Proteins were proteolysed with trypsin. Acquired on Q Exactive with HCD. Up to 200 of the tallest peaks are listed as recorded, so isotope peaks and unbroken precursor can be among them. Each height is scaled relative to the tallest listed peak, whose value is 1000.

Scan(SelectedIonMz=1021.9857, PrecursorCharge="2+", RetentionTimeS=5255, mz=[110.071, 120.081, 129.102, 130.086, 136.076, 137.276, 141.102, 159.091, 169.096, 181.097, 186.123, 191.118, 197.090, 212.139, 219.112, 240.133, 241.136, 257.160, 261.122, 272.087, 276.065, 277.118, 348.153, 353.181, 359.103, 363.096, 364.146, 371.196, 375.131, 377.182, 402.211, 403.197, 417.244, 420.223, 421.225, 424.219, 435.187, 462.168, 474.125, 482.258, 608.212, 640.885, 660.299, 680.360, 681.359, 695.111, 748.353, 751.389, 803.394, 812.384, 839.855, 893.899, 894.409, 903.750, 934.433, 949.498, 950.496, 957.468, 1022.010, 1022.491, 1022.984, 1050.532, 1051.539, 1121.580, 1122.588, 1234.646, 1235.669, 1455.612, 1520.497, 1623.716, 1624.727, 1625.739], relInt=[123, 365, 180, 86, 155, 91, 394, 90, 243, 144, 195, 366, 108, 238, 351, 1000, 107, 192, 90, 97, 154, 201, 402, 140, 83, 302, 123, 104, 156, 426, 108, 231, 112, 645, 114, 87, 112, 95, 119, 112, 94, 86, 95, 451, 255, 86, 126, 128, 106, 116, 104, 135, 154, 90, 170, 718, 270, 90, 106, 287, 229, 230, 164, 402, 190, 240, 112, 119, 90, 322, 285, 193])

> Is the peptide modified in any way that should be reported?
The answer is yes: carbamidomethylation on C5.

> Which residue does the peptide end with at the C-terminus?
K, that is, lysine.

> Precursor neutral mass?
2041.957 Da, the result of (m/z minus 1.00728) times 2.

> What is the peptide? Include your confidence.
AFESC[+57.0215]DVIATPTAPTTAYK
Assignment confidence: 0.99

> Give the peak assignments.
* 949.498 = y9
* 680.360 = y6
* 348.153 = b3
* 1121.580 = y11
* 191.118 = a2
* 120.081 = F immonium
* 219.112 = b2
* 363.096 = SC[+57.0215]D internal
* 950.496 = y9 13C
* 681.359 = y6 13C
* 1234.646 = y12
* 1050.532 = y10
* 1122.588 = y11 13C
* 129.102 = y1-18
* 1051.539 = y10 13C
* 375.131 = C[+57.0215]DV internal
* 136.076 = Y immonium
* 751.389 = y7
* 364.146 = FES internal
* 482.258 = y4
* 435.187 = b4
* 130.086 = y1-17